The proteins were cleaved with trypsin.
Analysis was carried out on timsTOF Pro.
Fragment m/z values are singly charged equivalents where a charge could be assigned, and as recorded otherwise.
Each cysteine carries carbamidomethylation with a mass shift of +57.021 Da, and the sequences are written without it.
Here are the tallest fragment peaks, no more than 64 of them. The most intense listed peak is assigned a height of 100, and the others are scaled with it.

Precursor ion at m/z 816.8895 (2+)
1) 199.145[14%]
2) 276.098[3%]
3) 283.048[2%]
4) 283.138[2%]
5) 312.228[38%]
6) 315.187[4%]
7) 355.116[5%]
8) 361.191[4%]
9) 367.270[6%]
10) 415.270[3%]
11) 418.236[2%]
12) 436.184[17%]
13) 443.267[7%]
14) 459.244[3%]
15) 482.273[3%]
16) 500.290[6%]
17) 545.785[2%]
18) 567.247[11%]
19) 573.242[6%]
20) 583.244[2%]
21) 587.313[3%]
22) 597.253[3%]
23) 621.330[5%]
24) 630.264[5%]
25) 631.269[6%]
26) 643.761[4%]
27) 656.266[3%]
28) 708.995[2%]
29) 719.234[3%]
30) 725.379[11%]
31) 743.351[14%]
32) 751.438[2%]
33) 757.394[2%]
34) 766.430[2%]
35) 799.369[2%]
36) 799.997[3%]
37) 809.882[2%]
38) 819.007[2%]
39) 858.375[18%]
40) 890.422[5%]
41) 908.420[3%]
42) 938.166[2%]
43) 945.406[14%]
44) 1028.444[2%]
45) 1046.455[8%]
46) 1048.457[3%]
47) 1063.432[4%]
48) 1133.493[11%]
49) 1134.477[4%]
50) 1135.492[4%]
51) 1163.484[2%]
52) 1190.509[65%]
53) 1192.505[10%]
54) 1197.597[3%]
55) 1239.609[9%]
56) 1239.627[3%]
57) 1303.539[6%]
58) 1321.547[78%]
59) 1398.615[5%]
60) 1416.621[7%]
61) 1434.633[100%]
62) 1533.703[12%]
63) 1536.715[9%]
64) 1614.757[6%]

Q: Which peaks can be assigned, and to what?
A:
- b2, 199.145
- int MGS, 276.098
- b3, 312.228
- int GHC, 355.116
- a4, 415.270
- y3, 436.184
- b4, 443.267
- b5-H2O, 482.273
- b5, 500.290
- y10++, 567.247
- y4, 573.242
- b6, 587.313
- y5, 630.264
- y6, 743.351
- b8-H2O, 757.394
- y7, 858.375
- b9, 890.422
- y8, 945.406
- y9-H2O, 1028.444
- y9, 1046.455
- y10, 1133.493
- y11, 1190.509
- b12, 1197.597
- y12-H2O, 1303.539
- y12, 1321.547
- y13-H2O, 1416.621
- y13, 1434.633
- y14, 1533.703

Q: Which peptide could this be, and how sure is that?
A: VVLMGSTSDLGHCEK, very high, 99%